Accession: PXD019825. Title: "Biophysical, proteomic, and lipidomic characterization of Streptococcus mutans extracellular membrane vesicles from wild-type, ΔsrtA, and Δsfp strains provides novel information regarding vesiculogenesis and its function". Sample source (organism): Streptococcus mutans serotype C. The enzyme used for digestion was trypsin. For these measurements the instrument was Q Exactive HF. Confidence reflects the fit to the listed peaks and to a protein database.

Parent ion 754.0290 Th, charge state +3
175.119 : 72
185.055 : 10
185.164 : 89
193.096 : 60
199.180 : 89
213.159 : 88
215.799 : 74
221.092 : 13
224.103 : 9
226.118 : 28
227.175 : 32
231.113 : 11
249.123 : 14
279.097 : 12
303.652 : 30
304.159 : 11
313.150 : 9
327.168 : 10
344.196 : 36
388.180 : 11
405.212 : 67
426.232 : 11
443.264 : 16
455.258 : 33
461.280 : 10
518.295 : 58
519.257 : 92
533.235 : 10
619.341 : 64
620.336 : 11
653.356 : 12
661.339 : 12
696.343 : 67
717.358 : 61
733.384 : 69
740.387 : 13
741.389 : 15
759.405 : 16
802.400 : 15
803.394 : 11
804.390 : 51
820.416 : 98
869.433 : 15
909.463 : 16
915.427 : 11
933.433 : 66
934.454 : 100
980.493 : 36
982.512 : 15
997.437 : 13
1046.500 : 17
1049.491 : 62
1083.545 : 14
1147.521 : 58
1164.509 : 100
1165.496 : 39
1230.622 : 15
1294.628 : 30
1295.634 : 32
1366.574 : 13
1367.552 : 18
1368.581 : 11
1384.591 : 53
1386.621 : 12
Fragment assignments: 175.119 = y_1, 304.159 = y_2, 405.212 = y_3, 518.295 = y_4, 619.341 = y_5, 733.384 = y_6, 820.416 = y_7, 934.454 = y_8, 1049.491 = y_9, 1164.509 = y_10, 1384.591 = y_12, 227.175 = b_2, 388.180 = y_3-NH3, 802.400 = y_7-H2O, 803.394 = y_7-NH3, 1366.574 = y_12-H2O, 1367.552 = y_12-NH3, 759.405 = b_8-H2O, 199.180 = a_2, 193.096 = GY-CO internal, 221.092 = GY internal, 279.097 = YD internal
Putative peptide: LIGTTAGYVGYDDNSNTLTER - almost certain
Modified residues: none | Chemical formula: C96H150N26O37 | Mass error: -0.2 ppm | Share of listed intensity explained: 46% | Bonds covered: 12 of 20 | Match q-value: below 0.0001 | Protein: Clp-like ATP-dependent protease, ATP-binding subunit (clp, Q8DUH3) | Residues: 494-514 | Taxon: Streptococcus mutans
Another precursor seems to contribute: VIFTLESPTPQM[+15.9949]K, 2+, precursor 753.90. Ions: 213.159 = b_2, 519.257 = y_4, 717.358 = y_6, 804.390 = y_7, 933.433 = y_8, 1294.628 = y_11